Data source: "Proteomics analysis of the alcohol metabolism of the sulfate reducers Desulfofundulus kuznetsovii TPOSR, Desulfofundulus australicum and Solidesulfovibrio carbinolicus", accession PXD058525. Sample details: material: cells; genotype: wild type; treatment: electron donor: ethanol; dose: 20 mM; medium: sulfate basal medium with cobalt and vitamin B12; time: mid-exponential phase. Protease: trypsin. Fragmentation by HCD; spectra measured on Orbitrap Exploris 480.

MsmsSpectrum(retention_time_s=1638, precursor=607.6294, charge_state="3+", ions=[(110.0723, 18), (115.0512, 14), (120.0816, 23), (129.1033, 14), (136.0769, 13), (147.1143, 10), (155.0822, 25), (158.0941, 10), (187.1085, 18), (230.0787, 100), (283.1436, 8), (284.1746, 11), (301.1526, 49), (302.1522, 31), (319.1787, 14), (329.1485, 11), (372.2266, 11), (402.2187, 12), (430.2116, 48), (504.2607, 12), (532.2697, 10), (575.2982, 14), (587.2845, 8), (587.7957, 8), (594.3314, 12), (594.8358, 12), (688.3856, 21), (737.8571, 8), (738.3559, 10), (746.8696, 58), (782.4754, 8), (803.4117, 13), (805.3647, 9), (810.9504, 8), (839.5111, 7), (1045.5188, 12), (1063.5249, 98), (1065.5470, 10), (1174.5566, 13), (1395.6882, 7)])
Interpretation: GGDVPGFQPYDLAGYHK
How sure: confident, 99%
Not ruled out: none in contention
Modifications: none
Molecular formula: C84H117N21O25
Precursor error: +7.4 ppm
Share of listed intensity explained: 80%
Cleavages seen: 11 of 16
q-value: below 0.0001
Neutral mass: 1819.866 Da
Peaks accounted for:
  110.0723 H immonium
  115.0512 b2
  120.0816 F immonium
  129.1033 y1-H2O
  136.0769 Y immonium
  147.1143 y1
  155.0822 int(PG)
  230.0787 b3
  284.1746 y2
  301.1526 a4
  302.1522 int(PGF)
  329.1485 b4
  430.2116 y3-NH3
  504.2607 y4
  532.2697 y9 2+
  575.2982 y5
  688.3856 y6
  738.3559 y13-NH3 2+
  746.8696 y13 2+
  803.4117 y7
  1045.5188 y9-H2O
  1063.5249 y9
  1174.5566 y10-NH3
  1395.6882 y12